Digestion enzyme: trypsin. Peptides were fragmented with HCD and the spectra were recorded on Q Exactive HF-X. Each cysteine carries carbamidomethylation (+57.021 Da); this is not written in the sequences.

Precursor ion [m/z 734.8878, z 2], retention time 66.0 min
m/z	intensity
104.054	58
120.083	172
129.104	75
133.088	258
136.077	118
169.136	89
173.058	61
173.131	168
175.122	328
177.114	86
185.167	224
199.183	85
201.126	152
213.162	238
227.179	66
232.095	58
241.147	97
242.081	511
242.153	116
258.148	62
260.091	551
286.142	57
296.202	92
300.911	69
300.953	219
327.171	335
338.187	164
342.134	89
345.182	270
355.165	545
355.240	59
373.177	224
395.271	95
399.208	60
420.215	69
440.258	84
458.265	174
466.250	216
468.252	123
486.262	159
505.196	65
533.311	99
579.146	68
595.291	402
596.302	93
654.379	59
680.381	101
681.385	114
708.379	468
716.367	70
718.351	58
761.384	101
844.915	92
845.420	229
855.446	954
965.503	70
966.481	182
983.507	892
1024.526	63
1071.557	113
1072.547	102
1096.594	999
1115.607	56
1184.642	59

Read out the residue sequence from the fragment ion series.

Precursor m/z 734.8878, charge 2+, neutral mass 1467.761 Da.

y series | from C-terminus | start H2O + H+ (19.018):
y1 175.122: +156.104 = R
y2 338.187: +163.065 = Y
y3 466.250: +128.063 = Q
y4 595.291: +129.041 = E
y5 708.379: +113.088 = L/I
y6 855.446: +147.067 = F
y7 983.507: +128.061 = Q
y8 1096.594: +113.087 = L/I
Last y ion to whole peptide (MH+): 372.17 = maybe W + W

Series: b; read from: N-terminus; start: a proton (1.007):
b2 173.058: +172.051 = perhaps D + G (order unknown)
b3 260.091: +87.033 = S
b4 373.177: +113.086 = L/I
b5 486.262: +113.085 = L/I

Putting the steps together: <gap 172.051>SLLQFLEQYR. This is not a full sequence. I and L are not distinguished.

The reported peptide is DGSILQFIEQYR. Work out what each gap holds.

172.051 Da is DG, whose residues add up to 172.048.
The peptide's calculated mass is 1467.736 Da.

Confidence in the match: confident
Marked peaks:
m/z 120.083: imm F
m/z 136.077: imm Y
m/z 173.058: b2
m/z 173.131: internal SI-CO
m/z 175.122: y1
m/z 199.183: internal IL-CO
m/z 201.126: internal SI
m/z 227.179: internal IL
m/z 232.095: a3
m/z 242.081: b3-H2O
m/z 242.153: internal LQ
m/z 258.148: internal GSI
m/z 260.091: b3
m/z 338.187: y2
m/z 345.182: a4
m/z 355.165: b4-H2O
m/z 355.240: internal ILQ
m/z 373.177: b4
m/z 458.265: a5
m/z 466.250: y3
m/z 468.252: b5-H2O
m/z 486.262: b5
m/z 595.291: y4
m/z 708.379: y5
m/z 855.446: y6
m/z 965.503: y7-H2O
m/z 966.481: y7-NH3
m/z 983.507: y7
m/z 1096.594: y8